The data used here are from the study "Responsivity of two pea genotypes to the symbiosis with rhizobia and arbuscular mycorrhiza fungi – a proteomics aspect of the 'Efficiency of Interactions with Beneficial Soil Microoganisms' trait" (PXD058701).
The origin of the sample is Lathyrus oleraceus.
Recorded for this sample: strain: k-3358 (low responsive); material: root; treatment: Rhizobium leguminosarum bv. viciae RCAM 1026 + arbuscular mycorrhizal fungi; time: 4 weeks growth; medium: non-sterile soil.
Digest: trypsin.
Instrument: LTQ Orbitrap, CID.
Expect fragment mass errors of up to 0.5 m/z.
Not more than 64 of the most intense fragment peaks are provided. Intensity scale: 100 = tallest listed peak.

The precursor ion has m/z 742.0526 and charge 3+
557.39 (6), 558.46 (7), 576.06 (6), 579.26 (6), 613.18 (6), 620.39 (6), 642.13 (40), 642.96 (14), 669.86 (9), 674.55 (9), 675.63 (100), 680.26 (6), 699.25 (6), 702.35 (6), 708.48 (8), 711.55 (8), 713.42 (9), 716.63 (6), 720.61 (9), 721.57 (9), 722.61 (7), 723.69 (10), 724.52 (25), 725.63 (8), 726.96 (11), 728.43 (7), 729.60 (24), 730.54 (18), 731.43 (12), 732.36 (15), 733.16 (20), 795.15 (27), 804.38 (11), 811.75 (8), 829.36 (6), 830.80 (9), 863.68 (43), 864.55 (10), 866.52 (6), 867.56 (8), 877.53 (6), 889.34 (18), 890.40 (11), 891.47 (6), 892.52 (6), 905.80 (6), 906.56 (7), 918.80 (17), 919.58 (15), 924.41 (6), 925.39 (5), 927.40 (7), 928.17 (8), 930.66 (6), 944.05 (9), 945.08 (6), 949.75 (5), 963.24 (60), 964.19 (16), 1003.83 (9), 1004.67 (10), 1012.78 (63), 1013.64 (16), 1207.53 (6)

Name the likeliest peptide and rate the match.
1) SIVAQHLQSNEKFFTEFAK, 0.99

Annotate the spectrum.
y_11²⁺: 674.55
y_17³⁺: 675.63
b_7-NH3: 732.36
y_13²⁺: 795.15
y_14²⁺: 863.68
b_8: 877.53
y_7: 889.34
y_7 M+1: 890.40
y_15²⁺: 927.40
b_16²⁺: 930.66
y_16²⁺: 963.24
y_17²⁺: 1012.78
b_11: 1207.53

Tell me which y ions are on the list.
y7, y11, y13, y14, y15, y16 and y17.

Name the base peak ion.
The peak at m/z 675.63 comes from y_17³⁺, that is, the last 17 residues (VAQHLQSNEKFFTEFAK), charge 3+.

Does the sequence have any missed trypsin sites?
The peptide has 1, after K12.

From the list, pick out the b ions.
b8, b11 and b16.